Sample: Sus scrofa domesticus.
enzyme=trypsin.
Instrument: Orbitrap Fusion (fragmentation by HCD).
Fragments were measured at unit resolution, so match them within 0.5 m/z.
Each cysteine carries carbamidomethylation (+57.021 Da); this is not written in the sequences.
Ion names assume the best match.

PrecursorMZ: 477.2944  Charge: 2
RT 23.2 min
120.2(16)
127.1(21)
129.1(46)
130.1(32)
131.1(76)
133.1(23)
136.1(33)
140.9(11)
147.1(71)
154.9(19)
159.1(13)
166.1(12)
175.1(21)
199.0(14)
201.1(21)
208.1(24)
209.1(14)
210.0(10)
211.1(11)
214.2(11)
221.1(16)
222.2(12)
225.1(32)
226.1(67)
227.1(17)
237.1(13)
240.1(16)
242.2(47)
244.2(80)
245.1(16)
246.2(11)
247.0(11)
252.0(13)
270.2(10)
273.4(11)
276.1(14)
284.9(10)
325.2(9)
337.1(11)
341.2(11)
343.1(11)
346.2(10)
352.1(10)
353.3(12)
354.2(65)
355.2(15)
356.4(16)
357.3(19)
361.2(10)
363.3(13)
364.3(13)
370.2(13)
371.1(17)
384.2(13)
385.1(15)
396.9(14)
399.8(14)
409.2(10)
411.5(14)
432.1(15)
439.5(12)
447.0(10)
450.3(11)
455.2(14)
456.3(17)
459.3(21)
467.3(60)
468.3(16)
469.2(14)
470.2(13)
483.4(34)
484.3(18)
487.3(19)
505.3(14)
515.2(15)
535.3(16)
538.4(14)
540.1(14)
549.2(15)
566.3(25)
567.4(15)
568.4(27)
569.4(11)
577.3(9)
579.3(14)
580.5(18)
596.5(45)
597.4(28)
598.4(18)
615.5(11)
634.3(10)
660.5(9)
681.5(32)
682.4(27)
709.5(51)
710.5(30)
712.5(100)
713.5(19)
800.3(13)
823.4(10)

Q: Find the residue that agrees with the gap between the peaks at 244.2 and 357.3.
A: The distance between the peaks is 113.1, which fits the residue mass of leucine or isoleucine (L/I), 113.1.

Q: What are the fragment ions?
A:
y1 +R 175.1
y4 +LVP 484.3
y5 +L 597.4
y6 +I 710.5
b2 +EN 244.2
b3 +I 357.3
y3-H2O 353.3
b2-H2O 226.1
b5-NH3 566.3

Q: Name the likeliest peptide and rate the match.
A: ENILLVPR
Estimated confidence: highly likely, 85%
Alternatives: anything else (less likely, 15%)

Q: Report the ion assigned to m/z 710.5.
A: The signal at m/z 710.5 is annotated y6: the last 6 residues (ILLVPR), charge 1+.